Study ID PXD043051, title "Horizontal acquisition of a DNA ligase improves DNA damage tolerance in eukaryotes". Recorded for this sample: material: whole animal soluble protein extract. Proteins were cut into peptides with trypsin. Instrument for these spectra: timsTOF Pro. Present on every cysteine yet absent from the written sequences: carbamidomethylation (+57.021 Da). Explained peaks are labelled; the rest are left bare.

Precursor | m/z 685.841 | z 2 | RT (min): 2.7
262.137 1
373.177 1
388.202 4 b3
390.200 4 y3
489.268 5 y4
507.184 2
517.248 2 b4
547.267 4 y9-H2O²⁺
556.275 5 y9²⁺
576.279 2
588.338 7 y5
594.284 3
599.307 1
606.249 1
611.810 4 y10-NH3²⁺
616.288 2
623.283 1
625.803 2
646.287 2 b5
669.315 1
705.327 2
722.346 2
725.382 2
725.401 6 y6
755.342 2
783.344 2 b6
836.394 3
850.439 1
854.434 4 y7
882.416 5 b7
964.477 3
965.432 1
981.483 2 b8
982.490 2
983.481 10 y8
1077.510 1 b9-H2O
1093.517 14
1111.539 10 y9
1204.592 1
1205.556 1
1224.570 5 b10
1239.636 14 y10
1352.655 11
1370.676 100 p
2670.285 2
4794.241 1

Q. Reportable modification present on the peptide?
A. No reportable modification.

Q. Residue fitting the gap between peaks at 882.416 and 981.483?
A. The spacing comes out at 99.067. That corresponds to valine (V), residue mass 99.068.

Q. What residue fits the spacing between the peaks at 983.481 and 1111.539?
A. A residue mass of 128.059, that of glutamine (Q), matches the observed gap of 128.058.

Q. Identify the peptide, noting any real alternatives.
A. MKQEEHVVNEK
Confidence: secure